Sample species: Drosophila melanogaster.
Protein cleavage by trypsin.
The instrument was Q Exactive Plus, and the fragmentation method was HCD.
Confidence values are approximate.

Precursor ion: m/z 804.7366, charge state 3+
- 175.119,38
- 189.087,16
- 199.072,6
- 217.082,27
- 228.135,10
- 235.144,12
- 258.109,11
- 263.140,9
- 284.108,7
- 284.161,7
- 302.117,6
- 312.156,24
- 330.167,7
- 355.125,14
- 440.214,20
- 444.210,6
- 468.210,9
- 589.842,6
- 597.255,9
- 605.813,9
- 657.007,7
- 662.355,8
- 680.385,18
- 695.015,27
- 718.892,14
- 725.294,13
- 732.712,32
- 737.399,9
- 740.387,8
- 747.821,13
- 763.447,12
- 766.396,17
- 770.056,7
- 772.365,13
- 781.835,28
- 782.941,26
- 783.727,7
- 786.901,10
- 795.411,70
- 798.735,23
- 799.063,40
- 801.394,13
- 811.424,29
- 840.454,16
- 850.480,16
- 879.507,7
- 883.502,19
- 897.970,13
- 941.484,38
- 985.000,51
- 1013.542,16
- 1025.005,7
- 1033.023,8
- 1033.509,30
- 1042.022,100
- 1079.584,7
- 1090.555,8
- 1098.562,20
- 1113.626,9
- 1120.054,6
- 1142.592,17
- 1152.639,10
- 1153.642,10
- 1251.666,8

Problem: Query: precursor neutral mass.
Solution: 2411.188 Da, where the mass equals 3 times (m/z − 1.00728).

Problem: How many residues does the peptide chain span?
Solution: It has 21 residues.

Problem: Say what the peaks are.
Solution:
y1: 175.119
a2: 189.087
b2-H2O: 199.072
b2: 217.082
int. IN: 228.135
b3-H2O: 312.156
b3: 330.167
b4: 444.210
y10^2: 605.813
y11^2: 662.355
y6: 680.385
y18^3: 695.015
y12^2: 718.892
y19^3: 732.712
y20^3: 766.396
y13^2: 782.941
p-H2O^3: 798.735
p-NH3^3: 799.063
b14^2: 801.394
y7: 811.424
y14^2: 840.454
y15^2: 897.970
y16^2: 941.484
y17^2: 985.000
y18-H2O^2: 1033.023
y18-NH3^2: 1033.509
y18^2: 1042.022
y19^2: 1098.562

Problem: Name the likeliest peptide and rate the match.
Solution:
1. DTINSSDDKILRQDMPSALHR (99%)